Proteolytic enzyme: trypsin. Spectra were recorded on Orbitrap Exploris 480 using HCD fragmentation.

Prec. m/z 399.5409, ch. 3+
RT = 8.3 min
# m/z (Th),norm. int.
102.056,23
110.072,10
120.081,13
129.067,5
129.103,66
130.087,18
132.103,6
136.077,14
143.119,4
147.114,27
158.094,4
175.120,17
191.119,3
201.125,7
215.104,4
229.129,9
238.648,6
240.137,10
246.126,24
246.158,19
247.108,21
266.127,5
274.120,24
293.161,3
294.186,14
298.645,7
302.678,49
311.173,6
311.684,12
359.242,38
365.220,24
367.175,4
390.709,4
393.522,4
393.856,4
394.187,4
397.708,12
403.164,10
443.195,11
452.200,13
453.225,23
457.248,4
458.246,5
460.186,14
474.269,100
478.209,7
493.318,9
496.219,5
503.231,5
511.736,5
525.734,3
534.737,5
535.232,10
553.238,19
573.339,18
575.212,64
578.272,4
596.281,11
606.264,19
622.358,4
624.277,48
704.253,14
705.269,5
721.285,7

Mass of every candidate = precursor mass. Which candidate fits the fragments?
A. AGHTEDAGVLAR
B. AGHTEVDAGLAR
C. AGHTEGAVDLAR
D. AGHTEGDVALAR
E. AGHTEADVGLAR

Candidate C: AGHTEGAVDLAR.

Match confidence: 0.99
What each peak is: 175.120 [y1], 246.158 [y2], 359.242 [y3], 474.269 [y4], 573.339 [y5], 129.067 [b2], 266.127 [b3], 367.175 [b4], 496.219 [b5], 553.238 [b6], 624.277 [b7], 158.094 [y1-NH3], 229.129 [y2-NH3], 457.248 [y4-NH3], 478.209 [b5-H2O], 535.232 [b6-H2O], 606.264 [b7-H2O], 596.281 [a7], 102.056 [E immonium], 110.072 [H immonium]